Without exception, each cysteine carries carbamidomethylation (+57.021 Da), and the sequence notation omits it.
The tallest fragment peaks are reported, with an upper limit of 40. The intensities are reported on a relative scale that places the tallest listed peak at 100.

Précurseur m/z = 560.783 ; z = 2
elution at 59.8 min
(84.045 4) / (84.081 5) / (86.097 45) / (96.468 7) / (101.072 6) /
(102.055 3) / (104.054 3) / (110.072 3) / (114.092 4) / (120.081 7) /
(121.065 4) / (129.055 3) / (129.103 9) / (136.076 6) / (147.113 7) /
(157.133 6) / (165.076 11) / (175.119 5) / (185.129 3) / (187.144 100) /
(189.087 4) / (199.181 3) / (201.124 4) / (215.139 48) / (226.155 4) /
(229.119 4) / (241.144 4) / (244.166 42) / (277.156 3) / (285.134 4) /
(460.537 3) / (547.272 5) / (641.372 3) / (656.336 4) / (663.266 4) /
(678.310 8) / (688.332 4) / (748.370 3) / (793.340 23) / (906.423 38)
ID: TLIDMSTDPK
Probability: 99%
Monoisotopic mass: 1119.5482 Da | Bonds covered: 6 of 9 | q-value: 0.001 | Protein: Fatty acid synthase (WBGene00108237, A0A2A6D0Q7) | Position in protein: 1561-1570 | Protein's organism: Pristionchus pacificus | Order not shown by the fragments: T1-L2, S6-D8
Ion assignments:
a2	187.144
b2	215.139
Imm-L/I	86.097
y2	244.166
y8	906.423
y7	793.340
y1-H2O	129.103
y6	678.310
y1	147.113
Imm-K-NH3	84.081
y5	547.272
y2-H2O	226.155
internal ID-CO	201.124
internal ST	189.087
internal ID	229.119
Imm-M	104.054

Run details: Species in the dataset: Caenorhabditis briggsae and Pristionchus pacificus. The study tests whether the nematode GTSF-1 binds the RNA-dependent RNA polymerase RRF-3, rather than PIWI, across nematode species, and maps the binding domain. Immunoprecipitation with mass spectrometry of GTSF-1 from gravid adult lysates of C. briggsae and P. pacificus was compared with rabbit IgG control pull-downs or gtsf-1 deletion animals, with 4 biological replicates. Experimental condition: material: whole animals (gravid adults); genotype: wild type; treatment: IgG control (rabbit IgG); time: adult; extract: immunoprecipitation. Digestion was done with trypsin. Mass spectrometer: Q Exactive Plus. Fragmentation method: HCD.